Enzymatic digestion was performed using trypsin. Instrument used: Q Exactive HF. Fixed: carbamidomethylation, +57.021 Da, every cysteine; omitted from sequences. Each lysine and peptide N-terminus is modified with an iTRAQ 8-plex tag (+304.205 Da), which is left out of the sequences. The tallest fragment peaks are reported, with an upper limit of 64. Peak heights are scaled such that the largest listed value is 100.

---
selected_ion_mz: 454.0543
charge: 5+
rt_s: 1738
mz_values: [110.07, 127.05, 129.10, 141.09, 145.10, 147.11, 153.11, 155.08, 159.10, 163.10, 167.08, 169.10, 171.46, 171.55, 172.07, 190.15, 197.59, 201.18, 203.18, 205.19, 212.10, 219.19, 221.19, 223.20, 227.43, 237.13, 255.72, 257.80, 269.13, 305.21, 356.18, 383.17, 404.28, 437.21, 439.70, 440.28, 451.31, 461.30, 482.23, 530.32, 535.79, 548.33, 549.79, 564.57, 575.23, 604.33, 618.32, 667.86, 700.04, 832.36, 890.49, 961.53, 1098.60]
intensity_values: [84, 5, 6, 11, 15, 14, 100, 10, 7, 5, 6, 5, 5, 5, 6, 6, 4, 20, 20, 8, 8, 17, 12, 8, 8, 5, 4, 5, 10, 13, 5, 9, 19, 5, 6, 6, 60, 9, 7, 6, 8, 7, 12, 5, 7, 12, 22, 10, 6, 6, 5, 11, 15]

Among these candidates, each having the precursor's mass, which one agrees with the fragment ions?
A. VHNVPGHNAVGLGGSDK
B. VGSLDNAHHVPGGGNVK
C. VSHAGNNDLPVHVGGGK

Pick B, VGSLDNAHHVPGGGNVK. The b and y ion matches total 2 for A, 10 for B and 2 for C.

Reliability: 0.99
What each peak is: 110.07 immonium H, 172.07 int. GGG, 212.10 int. PGG, 269.13 int. PGGG, 305.21 whole tag, 404.28 b1, 451.31 y1, 461.30 b2, 482.23 int. PGGGNV, 530.32 b3-H2O, 548.33 b3, 549.79 b8(2+), 618.32 b9(2+), 667.86 b10(2+), 890.49 b6, 961.53 b7, 1098.60 b8